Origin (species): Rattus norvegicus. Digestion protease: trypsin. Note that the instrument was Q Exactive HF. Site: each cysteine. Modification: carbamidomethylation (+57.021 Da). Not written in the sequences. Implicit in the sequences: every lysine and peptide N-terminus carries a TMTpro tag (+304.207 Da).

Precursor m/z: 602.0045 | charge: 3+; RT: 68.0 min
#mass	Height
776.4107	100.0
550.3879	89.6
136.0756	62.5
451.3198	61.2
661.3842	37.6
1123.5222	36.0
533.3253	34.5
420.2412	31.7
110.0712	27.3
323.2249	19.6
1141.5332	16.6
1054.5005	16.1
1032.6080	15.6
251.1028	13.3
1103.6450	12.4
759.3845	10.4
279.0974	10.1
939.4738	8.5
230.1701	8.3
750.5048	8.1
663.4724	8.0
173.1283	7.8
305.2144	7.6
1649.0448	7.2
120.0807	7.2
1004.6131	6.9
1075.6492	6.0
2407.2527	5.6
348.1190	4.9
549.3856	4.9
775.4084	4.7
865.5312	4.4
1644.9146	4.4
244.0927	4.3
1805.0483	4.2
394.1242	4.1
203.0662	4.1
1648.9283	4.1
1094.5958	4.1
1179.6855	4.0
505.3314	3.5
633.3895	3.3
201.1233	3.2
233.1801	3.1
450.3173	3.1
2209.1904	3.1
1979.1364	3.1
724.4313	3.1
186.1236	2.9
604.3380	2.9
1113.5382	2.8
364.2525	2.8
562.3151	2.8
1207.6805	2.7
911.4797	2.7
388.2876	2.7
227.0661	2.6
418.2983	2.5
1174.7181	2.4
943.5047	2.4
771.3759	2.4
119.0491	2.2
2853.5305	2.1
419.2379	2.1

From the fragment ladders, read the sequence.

The precursor is at m/z 602.0045, its charge is 3+, and its neutral mass is 1802.992 Da.

y ions: C-terminus first, starting mass water plus a proton (19.018):
y1 451.3198: +432.3020 = K(+304.21)
y2 550.3879: +99.0681 = V
y3 663.4724: +113.0845 = L/I
y4 750.5048: +87.0324 = S
y5 865.5312: +115.0264 = D
Spacing between the final y ion and MH+: 938.47 = a gap of unknown composition

b series from the N-terminal end, starting value H+ (1.007):
b1 420.2412: +419.2339 = D with the terminal +304.21
b2 533.3253: +113.0841 = L/I
b3 661.3842: +128.0589 = Q
b4 776.4107: +115.0265 = D
b5 939.4738: +163.0631 = Y
b6 1054.5005: +115.0267 = D
b7 1141.5332: +87.0327 = S
Remainder from the last b ion to MH+ minus water: 644.46 = a gap of unknown composition

Match = DIQDYDSIVK, mass (calc.) = 1802.991 Da. The ladders do not distinguish L from I.

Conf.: very high
Identified fragments:
- 451.3198: y1
- 550.3879: y2
- 663.4724: y3
- 750.5048: y4
- 865.5312: y5
- 420.2412: b1
- 533.3253: b2
- 661.3842: b3
- 776.4107: b4
- 939.4738: b5
- 1054.5005: b6
- 1141.5332: b7
- 759.3845: b4-NH3
- 1123.5222: b7-H2O
- 505.3314: a2
- 633.3895: a3
- 911.4797: a5
- 1113.5382: a7
- 173.1283: int. SI-CO
- 201.1233: int. SI
- 203.0662: int. DS
- 244.0927: int. QD
- 251.1028: int. DY-CO
- 279.0974: int. DY
- 394.1242: int. DYD
- 136.0756: Imm-Y
- 305.2144: tag ion